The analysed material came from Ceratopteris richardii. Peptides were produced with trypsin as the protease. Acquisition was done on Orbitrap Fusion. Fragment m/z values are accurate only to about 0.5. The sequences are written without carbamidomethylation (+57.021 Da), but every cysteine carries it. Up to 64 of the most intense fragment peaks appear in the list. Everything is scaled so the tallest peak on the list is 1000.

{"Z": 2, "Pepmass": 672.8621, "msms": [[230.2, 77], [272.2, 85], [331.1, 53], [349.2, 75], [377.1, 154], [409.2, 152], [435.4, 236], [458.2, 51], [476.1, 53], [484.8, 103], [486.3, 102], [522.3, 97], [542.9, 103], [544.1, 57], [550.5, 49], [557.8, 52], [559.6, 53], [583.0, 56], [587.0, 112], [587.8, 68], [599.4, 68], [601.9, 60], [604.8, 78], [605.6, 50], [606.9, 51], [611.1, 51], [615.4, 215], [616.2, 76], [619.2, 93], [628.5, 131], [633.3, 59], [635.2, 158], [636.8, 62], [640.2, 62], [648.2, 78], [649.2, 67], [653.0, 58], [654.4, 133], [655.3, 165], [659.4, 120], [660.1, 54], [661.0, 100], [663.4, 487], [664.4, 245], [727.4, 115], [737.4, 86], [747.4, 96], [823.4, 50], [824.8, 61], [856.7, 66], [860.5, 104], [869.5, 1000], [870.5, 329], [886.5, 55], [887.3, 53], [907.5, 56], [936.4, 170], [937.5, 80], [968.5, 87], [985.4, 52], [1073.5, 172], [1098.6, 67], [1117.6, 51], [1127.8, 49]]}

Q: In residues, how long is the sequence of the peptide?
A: The peptide is 12 residues long.

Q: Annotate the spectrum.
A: 272.2 y2, 409.2 y3, 522.3 y4, 659.4 y5, 869.5 y7, 435.4 y7++, 968.5 y8, 484.8 y8++, 587.0 y10++, 615.4 y11++, 230.2 b3, 377.1 b4, 476.1 b5, 823.4 b8, 936.4 b9, 1073.5 b10, 1098.6 y9-NH3, 458.2 b5-H2O, 349.2 a4, 663.4 precursor-H2O++, 870.5 y7 isotope, 937.5 b9 isotope

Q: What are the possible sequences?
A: DGGFVPLHIHPR [99%]

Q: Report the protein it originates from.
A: Germin-like protein (KP509_15G000200, A0A8T2T4Q7), residues 112 to 123.

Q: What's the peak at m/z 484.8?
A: That's y8++ at m/z 484.8, in other words the last 8 residues (VPLHIHPR), charge 2+.

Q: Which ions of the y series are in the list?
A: y2, y3, y4, y5, y7, y8, y10 and y11.

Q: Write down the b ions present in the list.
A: b3, b4, b5, b8, b9 and b10.